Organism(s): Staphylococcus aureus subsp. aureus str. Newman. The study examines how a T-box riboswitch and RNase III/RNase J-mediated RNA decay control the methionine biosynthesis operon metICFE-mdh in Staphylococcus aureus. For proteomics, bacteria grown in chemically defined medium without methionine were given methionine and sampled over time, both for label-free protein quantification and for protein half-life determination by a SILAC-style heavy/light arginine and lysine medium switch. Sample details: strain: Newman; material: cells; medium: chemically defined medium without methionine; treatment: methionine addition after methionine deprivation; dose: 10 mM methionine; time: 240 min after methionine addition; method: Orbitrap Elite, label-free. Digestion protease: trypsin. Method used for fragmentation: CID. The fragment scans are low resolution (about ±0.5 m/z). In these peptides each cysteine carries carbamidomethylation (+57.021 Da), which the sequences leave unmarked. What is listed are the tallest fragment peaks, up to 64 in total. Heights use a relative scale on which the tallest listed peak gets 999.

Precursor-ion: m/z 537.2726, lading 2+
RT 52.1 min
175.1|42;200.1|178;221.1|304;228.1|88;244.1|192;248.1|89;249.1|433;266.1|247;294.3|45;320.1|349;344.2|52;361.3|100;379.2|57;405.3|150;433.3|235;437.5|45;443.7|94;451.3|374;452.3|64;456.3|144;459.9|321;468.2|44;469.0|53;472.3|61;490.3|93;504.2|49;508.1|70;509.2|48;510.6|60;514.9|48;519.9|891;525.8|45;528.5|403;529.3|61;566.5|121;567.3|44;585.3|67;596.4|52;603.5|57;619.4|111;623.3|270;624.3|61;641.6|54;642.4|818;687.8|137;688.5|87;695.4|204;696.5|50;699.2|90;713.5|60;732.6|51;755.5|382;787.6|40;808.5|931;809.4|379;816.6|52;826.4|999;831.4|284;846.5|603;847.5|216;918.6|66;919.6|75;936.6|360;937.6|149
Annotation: y1 +R = 175.1 | y3 +YL = 451.3 | y4 +D = 566.5 | y5 +E = 695.4 | y6 +L = 808.5 | y7 +Q = 936.6 | b2 +HQ = 266.1 | b3 +L = 379.2 | b5 +ED = 623.3 | y3-H2O = 433.3 | b2-H2O = 248.1 | b2-NH3 = 249.1 | b3-H2O = 361.3 | b4-H2O = 490.3 | precursor-H2O++ = 528.5 | y3 13C = 452.3 | y4 13C = 567.3 | b5 13C = 624.3 | y5 13C = 696.5 | y6 13C = 809.4 | y7 13C = 937.6
Sequences that fit:
#1 HQLEDYLR	99%
Molecular formula: C47H72N14O15 | Calculated monoisotopic mass: 1072.5302 Da | Intensity explained: 38% | Backbone bonds with an ion: 6 of 7 | Protein's organism: Staphylococcus aureus | Observed mass: 1072.531 Da